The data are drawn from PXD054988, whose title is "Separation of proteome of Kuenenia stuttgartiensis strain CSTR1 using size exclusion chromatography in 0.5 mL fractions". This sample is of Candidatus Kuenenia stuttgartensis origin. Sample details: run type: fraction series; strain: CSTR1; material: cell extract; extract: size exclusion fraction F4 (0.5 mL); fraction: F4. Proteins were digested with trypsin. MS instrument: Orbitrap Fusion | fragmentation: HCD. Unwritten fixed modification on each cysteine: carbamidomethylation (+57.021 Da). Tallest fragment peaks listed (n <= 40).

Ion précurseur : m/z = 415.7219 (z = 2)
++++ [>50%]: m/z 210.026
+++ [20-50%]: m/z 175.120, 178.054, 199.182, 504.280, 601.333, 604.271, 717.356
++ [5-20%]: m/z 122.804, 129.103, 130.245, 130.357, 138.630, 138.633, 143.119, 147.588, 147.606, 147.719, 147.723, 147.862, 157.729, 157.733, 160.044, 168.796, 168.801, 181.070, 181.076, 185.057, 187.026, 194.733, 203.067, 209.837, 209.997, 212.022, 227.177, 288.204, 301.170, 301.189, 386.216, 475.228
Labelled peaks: y5 604.271; a2 199.182; y6 717.356; y1 175.120; y4 475.228; b2 227.177
Possible peptides:
1) LLENGER (probable)
Modified residues: none
Calculated monoisotopic mass: 829.4294 Da
Precursor error: -0.2 ppm
Matched intensity: 23%
Cleavages seen: 4 of 6
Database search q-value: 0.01
Stretches of unproven order: N4-E6